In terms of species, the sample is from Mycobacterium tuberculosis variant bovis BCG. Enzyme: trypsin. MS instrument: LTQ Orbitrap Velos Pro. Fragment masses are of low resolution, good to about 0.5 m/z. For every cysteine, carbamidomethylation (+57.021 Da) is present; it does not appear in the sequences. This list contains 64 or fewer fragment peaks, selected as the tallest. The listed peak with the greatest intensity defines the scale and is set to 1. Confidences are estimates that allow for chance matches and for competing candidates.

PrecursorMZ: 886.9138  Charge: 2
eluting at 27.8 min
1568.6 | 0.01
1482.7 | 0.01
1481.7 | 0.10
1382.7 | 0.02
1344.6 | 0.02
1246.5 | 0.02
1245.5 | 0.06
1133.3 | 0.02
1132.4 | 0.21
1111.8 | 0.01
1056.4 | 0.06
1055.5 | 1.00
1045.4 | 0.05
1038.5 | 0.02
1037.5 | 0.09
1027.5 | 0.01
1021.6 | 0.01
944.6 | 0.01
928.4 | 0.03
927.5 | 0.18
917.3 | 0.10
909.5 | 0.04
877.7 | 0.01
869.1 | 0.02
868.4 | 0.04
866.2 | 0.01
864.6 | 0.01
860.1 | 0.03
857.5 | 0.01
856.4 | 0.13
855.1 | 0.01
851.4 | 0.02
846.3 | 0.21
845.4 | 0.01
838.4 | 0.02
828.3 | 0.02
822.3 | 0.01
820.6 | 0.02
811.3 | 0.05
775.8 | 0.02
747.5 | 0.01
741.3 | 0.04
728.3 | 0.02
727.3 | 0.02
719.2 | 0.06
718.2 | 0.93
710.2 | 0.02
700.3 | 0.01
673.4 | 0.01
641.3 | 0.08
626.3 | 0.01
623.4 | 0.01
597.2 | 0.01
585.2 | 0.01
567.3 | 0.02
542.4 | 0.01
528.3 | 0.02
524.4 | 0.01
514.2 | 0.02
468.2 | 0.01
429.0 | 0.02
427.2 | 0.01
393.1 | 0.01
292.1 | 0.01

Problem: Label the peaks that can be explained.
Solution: 292.1 [y3], 718.2 [y7], 846.3 [y8], 917.3 [y9], 1045.4 [y10], 1132.4 [y11], 1245.5 [y12], 528.3 [b5], 641.3 [b6], 728.3 [b7], 856.4 [b8], 927.5 [b9], 1055.5 [b10], 1382.7 [b13], 1481.7 [b14], 710.2 [b7-H2O], 909.5 [b9-H2O], 1037.5 [b10-H2O], 719.2 [y7+i], 857.5 [b8+i], 928.4 [b9+i], 1056.4 [b10+i], 1133.3 [y11+i], 1246.5 [y12+i], 1482.7 [b14+i]

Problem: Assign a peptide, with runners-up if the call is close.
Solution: VEAEVLSQAQPDDVSAD
Match confidence: 99%
Other possibilities: nothing close

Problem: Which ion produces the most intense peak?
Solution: The identity of the m/z 1055.5 peak is b10: the first 10 residues (VEAEVLSQAQ), charge 1+.

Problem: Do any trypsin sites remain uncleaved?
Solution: None.

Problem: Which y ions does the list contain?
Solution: y3, y7, y8, y9, y10, y11 and y12.